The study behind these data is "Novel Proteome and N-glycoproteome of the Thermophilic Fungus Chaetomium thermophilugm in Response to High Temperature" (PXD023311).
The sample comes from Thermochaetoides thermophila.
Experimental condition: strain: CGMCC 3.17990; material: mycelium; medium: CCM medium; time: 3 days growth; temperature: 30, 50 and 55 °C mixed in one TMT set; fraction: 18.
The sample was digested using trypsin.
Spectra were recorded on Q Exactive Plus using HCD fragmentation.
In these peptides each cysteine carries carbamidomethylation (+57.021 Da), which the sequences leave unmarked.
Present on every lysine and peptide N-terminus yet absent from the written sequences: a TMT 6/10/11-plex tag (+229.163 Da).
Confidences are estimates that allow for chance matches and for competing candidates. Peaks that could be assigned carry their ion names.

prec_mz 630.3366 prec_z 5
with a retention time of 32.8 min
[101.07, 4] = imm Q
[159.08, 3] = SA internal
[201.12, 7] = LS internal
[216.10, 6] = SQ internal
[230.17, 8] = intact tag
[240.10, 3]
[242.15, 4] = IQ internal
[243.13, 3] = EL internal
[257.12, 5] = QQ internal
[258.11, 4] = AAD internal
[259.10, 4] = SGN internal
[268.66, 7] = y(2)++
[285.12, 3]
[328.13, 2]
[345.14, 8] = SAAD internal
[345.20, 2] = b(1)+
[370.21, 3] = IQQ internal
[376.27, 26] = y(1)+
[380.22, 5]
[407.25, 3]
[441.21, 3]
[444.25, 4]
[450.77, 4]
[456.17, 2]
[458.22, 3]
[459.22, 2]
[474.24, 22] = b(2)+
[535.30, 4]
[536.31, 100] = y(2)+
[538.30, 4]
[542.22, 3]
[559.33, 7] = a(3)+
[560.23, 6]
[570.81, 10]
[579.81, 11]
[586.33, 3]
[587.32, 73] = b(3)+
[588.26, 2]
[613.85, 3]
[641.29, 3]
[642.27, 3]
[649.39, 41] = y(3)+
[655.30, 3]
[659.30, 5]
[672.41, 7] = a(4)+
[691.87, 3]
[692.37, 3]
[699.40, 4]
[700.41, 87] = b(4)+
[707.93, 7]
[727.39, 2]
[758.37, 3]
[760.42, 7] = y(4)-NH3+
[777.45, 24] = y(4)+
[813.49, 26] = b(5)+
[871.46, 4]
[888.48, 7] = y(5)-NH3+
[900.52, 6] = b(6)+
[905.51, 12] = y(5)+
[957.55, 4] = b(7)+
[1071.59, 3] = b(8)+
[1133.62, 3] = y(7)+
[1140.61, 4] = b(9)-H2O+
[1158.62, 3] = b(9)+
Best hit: DELILSGNSLEAVSQSAADIQQICK [99%]
Elemental formula: C128[13C]8H229N33[15N]2O47S; Theoretical neutral mass: 3146.6535 Da; Precursor error: -2.2 ppm; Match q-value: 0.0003; From protein: 60S ribosomal protein l9-like protein (CTHT_0009740, G0S0E5); Position in protein: 181-205; Taxon: Chaetomium thermophilum; Precursor neutral mass: 3146.647 Da; Residues whose order the peaks leave open: L10-A18, D19-I20